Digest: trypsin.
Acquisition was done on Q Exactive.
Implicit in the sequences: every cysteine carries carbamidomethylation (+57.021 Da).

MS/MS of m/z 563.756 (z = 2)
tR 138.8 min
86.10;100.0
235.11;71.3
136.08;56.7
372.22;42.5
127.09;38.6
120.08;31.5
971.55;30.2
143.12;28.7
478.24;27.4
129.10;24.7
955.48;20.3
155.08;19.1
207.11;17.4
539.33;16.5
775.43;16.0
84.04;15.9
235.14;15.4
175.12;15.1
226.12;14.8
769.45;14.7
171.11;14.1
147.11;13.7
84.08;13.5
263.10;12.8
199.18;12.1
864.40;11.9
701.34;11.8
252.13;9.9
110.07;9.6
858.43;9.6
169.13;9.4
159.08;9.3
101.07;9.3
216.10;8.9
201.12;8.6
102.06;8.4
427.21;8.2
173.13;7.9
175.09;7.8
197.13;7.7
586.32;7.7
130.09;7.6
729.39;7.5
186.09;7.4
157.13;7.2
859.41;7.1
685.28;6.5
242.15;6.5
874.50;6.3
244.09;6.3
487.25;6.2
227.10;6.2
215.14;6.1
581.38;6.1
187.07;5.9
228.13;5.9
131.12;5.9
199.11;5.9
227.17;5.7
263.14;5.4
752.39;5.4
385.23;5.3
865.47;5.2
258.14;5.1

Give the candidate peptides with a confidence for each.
{"DFYDVDPQK": "99%"}

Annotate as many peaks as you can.
y1 = 147.11; y3 = 372.22; y4 = 487.25; y5 = 586.32; y6 = 701.34; y7 = 864.40; b2 = 263.10; y1-H2O = 129.10; y1-NH3 = 130.09; y2-NH3 = 258.14; a2 = 235.11; imm Q-NH3 = 84.04; imm K-NH3 = 84.08; imm Q = 101.07; imm F = 120.08; imm Y = 136.08

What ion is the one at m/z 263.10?
m/z: 263.10 | Ion: b2 | Description: the first 2 residues (DF), charge 1+